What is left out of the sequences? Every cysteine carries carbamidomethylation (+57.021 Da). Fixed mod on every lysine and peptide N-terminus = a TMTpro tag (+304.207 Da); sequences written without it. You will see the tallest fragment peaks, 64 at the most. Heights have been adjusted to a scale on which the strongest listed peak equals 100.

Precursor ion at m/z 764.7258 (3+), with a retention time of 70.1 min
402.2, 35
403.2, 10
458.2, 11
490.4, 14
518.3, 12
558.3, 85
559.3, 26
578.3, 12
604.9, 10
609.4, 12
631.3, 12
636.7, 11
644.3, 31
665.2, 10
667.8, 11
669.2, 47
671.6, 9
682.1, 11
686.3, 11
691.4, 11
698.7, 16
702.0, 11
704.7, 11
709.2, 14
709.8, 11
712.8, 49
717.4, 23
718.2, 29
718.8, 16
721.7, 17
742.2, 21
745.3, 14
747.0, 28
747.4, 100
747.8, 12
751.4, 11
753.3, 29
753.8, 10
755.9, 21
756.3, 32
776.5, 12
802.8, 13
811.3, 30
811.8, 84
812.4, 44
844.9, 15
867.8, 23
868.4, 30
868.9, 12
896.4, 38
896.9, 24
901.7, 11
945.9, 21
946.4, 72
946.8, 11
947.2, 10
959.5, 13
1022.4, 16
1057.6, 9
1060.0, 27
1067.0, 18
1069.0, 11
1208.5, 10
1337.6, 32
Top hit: ESLDNQEDVTDALGVQVR (90%)
Modifications: only the fixed ones
Mass error: -0.4 ppm
Explained intensity: 30%
Backbone bonds with an ion: 7 of 17
From protein: site-specific DNA-methyltransferase (adenine-specific) (KY5_6035, A0A291QHY2)
Protein positions: 257-274
Taxon: Streptomyces formicae
Observed mass: 2291.156 Da
Interpreted peaks: 402.2 is y_3, 403.2 is y_3 iso1, 558.3 is y_5, 559.3 is y_5 iso1, 667.8 is b_9^2, 718.2 is b_10^2, 811.8 is b_12^2, 868.4 is b_13^2, 896.4 is b_14^2, 946.4 is b_15^2, 1057.6 is y_10

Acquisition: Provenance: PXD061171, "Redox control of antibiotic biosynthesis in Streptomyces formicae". In terms of species, the sample is from Streptomyces formicae. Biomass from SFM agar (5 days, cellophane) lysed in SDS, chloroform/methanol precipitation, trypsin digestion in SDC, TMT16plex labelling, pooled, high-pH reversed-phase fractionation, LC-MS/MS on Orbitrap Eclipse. Sample details: material: whole-cell biomass; medium: SFM agar; time: 5 days growth. The protease used was trypsin. How were the spectra acquired? On Orbitrap Eclipse, using CID. Fragment masses are of low resolution, good to about 0.5 m/z.